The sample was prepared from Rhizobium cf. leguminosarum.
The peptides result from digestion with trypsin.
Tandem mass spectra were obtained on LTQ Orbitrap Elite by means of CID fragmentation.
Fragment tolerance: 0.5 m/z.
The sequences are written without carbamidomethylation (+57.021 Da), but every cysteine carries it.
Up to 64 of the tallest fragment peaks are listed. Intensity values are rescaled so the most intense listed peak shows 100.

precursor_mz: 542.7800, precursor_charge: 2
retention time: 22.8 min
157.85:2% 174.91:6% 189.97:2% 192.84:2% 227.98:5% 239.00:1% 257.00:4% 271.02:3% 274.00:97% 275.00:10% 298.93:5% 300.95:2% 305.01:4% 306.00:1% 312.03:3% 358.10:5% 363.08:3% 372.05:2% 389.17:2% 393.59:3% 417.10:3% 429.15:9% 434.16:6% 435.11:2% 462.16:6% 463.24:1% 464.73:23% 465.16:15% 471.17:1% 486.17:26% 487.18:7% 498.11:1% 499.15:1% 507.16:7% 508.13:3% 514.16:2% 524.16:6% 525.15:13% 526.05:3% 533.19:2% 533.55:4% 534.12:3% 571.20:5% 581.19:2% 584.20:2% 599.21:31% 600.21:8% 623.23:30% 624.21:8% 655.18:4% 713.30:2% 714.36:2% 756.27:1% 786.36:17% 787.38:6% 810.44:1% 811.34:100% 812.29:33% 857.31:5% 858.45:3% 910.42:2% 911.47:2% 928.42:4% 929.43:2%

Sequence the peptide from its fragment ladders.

The precursor, m/z 542.7800 with charge state 2+, has neutral mass 1083.545 Da.

The y series is read from the C-terminus and starts from water plus a proton (19.018):
y1 174.91: +155.89 = R
y2 274.00: +99.09 = V
y3 389.17: +115.17 = D
y4 486.17: +97.00 = P
y5 623.23: +137.06 = H
y6 786.36: +163.13 = Y
y7 857.31: +70.95 = A
y8 928.42: +71.11 = A
The whole peptide (MH+) lies 156.13 above the last y ion, matching maybe R, or G + V; order not shown

With a proton (1.007) as the starting point, the b ladder from the N-terminus reads:
b? 227.98: +226.97 = maybe A + R, or K/Q + V, or L/I + N; order not shown
b? 298.93: +70.95 = A
b? 462.16: +163.23 = Y
b? 599.21: +137.05 = H
b? 811.34: +212.13 = maybe D + P, or L/I + V; order not shown
What is left from the last b ion to MH+ less water: 255.20 = maybe R + V; order not shown

These singly charged ions give only part of the sequence: <gap 156.13>AAYHPDVR.

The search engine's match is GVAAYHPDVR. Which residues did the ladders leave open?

GV weighs 156.090, for the gap of 156.13.
Whole peptide: calculated 1083.546 Da, measured 1083.545.

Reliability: confident
Ions assigned: {"174.91": "y1", "227.98": "b3", "257.00": "y2-NH3", "271.02": "a4", "274.00": "y2", "298.93": "b4", "312.03": "y5 2+", "389.17": "y3", "393.59": "y6 2+", "429.15": "y7 2+", "434.16": "a5", "462.16": "b5", "463.24": "b5 isotope", "464.73": "y8 2+", "486.17": "y4", "487.18": "y4 isotope", "571.20": "a6", "581.19": "b6-H2O", "599.21": "b6", "600.21": "b6 isotope", "623.23": "y5", "624.21": "y5 isotope", "786.36": "y6", "787.38": "y6 isotope", "811.34": "b8", "812.29": "b8 isotope", "857.31": "y7", "858.45": "y7 isotope", "928.42": "y8", "929.43": "y8 isotope"}